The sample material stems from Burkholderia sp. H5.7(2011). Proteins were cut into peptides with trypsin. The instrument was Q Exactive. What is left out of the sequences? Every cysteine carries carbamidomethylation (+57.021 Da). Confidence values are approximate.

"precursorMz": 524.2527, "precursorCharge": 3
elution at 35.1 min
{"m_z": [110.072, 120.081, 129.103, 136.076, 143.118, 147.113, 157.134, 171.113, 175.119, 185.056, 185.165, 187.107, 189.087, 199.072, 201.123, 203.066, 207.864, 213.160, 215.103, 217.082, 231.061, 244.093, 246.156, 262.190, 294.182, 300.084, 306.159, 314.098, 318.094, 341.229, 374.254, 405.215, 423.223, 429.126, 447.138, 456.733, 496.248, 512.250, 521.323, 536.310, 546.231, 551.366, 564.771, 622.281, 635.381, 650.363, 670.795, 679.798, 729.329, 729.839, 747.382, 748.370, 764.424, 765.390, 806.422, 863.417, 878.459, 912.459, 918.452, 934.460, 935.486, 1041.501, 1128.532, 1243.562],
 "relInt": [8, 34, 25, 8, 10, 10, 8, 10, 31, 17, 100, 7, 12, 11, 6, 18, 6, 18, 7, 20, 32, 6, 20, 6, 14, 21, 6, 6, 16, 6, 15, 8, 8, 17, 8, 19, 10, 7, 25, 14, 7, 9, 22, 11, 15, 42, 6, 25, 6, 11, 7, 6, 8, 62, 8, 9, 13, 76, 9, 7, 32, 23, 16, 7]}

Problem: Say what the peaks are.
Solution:
mz,ion
175.12,y1 +R
246.16,y2 +A
374.25,y3 +K
521.32,y4 +F
650.36,y5 +E
765.39,y6 +D
912.46,y7 +F
456.73,y7^2+
1041.50,y8 +E
1128.53,y9 +S
564.77,y9^2+
1243.56,y10 +D
622.28,y10^2+
679.80,y11^2+ +D
729.33,y12^2+ +V
213.16,b2 +IV
747.38,y6-H2O
748.37,y6-NH3
512.25,y8-H2O^2+
670.80,y11-H2O^2+
185.17,a2
185.06,int DS-H2O
187.11,int VD-CO
189.09,int SE-CO
199.07,int SE-H2O
203.07,int DS
215.10,int VD
217.08,int SE
231.06,int DD
300.08,int DDS-H2O
318.09,int DDS
405.22,int EFK
447.14,int DDSE
120.08,imm F

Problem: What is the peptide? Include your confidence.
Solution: IVDDSEFDEFKAR (firm)